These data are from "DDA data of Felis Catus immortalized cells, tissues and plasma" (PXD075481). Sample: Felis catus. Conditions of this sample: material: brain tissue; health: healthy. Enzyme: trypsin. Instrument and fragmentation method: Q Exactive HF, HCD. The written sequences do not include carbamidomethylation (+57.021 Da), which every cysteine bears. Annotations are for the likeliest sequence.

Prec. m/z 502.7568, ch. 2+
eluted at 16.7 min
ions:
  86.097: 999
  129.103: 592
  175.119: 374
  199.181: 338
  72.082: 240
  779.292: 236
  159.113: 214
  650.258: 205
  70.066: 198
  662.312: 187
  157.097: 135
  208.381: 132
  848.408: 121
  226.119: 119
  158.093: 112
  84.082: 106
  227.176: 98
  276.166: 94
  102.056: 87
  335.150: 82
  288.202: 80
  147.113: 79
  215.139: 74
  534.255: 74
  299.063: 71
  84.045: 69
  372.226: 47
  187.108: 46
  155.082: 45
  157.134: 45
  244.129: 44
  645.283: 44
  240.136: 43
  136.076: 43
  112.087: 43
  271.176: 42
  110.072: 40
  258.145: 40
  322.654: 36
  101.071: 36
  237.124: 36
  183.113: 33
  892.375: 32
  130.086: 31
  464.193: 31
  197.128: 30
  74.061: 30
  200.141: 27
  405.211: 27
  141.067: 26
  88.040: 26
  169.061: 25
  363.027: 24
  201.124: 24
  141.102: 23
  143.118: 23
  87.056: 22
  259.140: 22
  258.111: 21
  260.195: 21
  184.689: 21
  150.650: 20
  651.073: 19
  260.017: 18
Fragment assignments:
175.119  y1
276.166  y2
405.211  y3
534.255  y4
662.312  y5
848.408  y7
157.097  b2
244.129  b3
158.093  y1-NH3
259.140  y2-NH3
645.283  y5-NH3
322.654  y5-H2O^2+
226.119  b3-H2O
129.103  a2
72.082  immonium V
74.061  immonium T
84.045  immonium E-H2O
101.071  immonium Q
102.056  immonium E
112.087  immonium R-NH3
Peptide candidates:
1. GVSVQEETR | firm, 99%
Modified residues: none
Chemical formula: C40H69N13O17
Theoretical neutral mass: 1003.4934 Da
Mass error: +5.6 ppm
Share of listed intensity explained: 39%
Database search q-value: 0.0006
Protein match: Ig-like domain-containing protein (AGER, A0ABI8A6S2)
Protein's organism: Felis catus
Observed mass: 1003.499 Da